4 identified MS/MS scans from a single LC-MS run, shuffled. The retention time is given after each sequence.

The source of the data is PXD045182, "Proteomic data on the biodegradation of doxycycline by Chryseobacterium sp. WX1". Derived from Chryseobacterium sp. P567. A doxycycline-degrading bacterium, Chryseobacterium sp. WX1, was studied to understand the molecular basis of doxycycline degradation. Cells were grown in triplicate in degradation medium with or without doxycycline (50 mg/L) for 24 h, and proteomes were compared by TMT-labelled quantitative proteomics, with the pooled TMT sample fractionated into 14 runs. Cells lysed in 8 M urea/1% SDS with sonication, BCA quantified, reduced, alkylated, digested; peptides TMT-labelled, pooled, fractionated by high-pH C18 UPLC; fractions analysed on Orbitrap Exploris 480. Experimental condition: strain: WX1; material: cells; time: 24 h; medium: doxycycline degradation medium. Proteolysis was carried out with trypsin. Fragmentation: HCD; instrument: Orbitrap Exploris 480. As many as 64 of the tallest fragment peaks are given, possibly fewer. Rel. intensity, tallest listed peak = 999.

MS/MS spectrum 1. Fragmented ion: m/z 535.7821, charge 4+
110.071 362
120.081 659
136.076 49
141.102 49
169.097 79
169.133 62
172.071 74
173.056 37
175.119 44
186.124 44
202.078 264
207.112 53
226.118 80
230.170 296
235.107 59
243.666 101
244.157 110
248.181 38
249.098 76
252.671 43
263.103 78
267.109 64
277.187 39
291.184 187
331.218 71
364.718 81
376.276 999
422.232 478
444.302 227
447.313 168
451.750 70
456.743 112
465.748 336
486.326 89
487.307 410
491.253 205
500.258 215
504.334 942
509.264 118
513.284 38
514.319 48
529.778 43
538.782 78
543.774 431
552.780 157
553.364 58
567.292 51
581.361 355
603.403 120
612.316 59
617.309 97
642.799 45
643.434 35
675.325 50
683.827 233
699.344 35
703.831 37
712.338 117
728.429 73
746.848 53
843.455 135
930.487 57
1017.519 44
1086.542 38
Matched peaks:
| m/z | ion |
|---|---|
| 376.276 | y1 |
| 504.334 | y2 |
| 120.081 | F immonium |
| 422.232 | b5^2+ |
| 543.774 | b8-18^2+ |
| 487.307 | y2-17 |
| 110.071 | H immonium |
| 581.361 | b3 |
| 465.748 | b6^2+ |
| 230.170 | tag ion |
| 683.827 | b10^2+ |
| 444.302 | b2 |
| 500.258 | b7-18^2+ |
| 291.184 | b3^2+ |
| 552.780 | b8^2+ |
| 843.455 | b5 |
| 603.403 | y3 |
| 509.264 | b7^2+ |
| 712.338 | b11^2+ |
| 456.743 | b6-18^2+ |
| 244.157 | y2-17^2+ |
| 617.309 | b9-18^2+ |
| 486.326 | y2-18 |
| 364.718 | b4^2+ |
| 263.103 | int(FD) |
| 172.071 | int(GN) |
| 728.429 | b4 |
| 331.218 | b1 |
| 235.107 | int(SF) |
| 553.364 | a3 |
| 930.487 | b6 |
| 207.112 | int(SF-28) |
| 1017.519 | b7 |
| 252.671 | y2^2+ |
| 1086.542 | b8-18 |
| 173.056 | int(DG) |
Best match: [+229.1629]-TLHFDSSSFDGNVQK[+229.1629] [confident, 99%]
Eluted at 31.0 min

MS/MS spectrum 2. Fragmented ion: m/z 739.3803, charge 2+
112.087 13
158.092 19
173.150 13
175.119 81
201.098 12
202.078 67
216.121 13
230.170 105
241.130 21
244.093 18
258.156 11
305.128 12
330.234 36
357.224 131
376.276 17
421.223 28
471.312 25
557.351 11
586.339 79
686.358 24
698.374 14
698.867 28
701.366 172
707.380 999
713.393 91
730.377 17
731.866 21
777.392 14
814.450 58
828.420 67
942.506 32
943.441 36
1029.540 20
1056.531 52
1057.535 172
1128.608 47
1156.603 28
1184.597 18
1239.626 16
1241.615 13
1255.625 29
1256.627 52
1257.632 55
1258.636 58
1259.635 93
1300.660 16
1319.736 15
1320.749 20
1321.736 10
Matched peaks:
| m/z | ion |
|---|---|
| 707.380 | parent-64^2+ |
| 701.366 | b4 |
| 1057.535 | b7 |
| 357.224 | y3-64 |
| 230.170 | tag ion |
| 713.393 | y6-64 |
| 175.119 | y1 |
| 586.339 | b3 |
| 828.420 | y7-64 |
| 814.450 | b5 |
| 1056.531 | y9-64 |
| 1128.608 | a8 |
| 330.234 | a1 |
| 943.441 | y8-64 |
| 942.506 | b6 |
| 1156.603 | b8 |
| 421.223 | y3 |
| 471.312 | b2 |
| 1029.540 | a7 |
| 158.092 | y1-17 |
| 730.377 | parent-18^2+ |
| 777.392 | y6 |
| 112.087 | R-17 immonium |
| 305.128 | y2-17 |
| 258.156 | y2-64 |
Best match: [+229.1629]-QIDDIQDVM[+15.9949]R [confident, 99%]
Eluted at 23.4 min

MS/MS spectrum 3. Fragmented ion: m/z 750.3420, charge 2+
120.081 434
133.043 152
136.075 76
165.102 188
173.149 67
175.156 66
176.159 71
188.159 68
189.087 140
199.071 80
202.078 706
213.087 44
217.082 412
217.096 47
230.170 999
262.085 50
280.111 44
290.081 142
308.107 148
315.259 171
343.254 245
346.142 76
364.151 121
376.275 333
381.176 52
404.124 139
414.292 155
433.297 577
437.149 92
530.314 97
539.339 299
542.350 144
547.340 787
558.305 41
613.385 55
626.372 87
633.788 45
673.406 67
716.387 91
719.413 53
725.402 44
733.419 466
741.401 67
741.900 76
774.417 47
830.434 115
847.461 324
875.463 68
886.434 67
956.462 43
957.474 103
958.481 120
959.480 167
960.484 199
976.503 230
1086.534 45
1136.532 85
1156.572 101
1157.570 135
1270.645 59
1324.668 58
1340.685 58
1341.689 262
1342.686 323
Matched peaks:
| m/z | ion |
|---|---|
| 230.170 | tag ion |
| 547.340 | y3 |
| 433.297 | y2 |
| 733.419 | y4 |
| 120.081 | F immonium |
| 217.082 | b2 |
| 376.275 | y1 |
| 847.461 | y5 |
| 976.503 | y6 |
| 960.484 | y6-17 iso1 |
| 959.480 | y6-17 |
| 133.043 | C(cam) immonium |
| 308.107 | int(FC[+57.0215]) |
| 290.081 | int(C[+57.0215]E) |
| 189.087 | a2 |
| 404.124 | int(C[+57.0215]EN) |
| 364.151 | b3 |
| 830.434 | y5-17 |
| 530.314 | y3-17 |
| 437.149 | int(EFC[+57.0215]) |
| 716.387 | y4-17 |
| 1136.532 | y7 |
| 199.071 | b2-18 |
| 346.142 | b3-18 |
| 262.085 | int(C[+57.0215]E-28) |
| 633.788 | y8-17^2+ |
| 280.111 | int(FC[+57.0215]-28) |
Best match: SEFC[+57.0215]ENWNGK[+229.1629] [confident, 99%]
Eluted at 23.8 min

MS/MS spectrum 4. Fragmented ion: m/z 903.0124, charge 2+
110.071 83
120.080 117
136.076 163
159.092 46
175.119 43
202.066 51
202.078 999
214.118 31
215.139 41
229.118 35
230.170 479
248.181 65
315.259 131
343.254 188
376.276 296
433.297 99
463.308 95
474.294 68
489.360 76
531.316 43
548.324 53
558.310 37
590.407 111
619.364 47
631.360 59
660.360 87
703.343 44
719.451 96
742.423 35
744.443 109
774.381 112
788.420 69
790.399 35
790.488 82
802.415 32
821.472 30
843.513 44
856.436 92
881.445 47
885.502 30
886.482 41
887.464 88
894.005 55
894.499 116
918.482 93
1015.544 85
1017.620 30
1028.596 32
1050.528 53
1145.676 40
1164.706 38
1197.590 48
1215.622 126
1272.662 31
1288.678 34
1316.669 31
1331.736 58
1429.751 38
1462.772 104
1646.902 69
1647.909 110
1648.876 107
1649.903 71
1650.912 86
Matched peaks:
| m/z | ion |
|---|---|
| 230.170 | tag ion |
| 376.276 | y1 |
| 343.254 | b1 |
| 315.259 | a1 |
| 1215.622 | b9 |
| 894.499 | parent-17^2+ |
| 590.407 | y3 |
| 1462.772 | y11 |
| 719.451 | y4 |
| 660.360 | b4 |
| 1015.544 | b7 |
| 790.488 | y5 |
| 489.360 | y2 |
| 788.420 | b5 |
| 474.294 | b2 |
| 1331.736 | y10 |
| 894.005 | parent-18^2+ |
| 531.316 | b3 |
| 1145.676 | y8 |
| 1429.751 | b11 |
| 1288.678 | a10 |
| 1316.669 | b10 |
| 1017.620 | y7 |
Best match: [+229.1629]-IMGEQNLAETLK[+229.1629] [confident, 99%]
Eluted at 35.7 min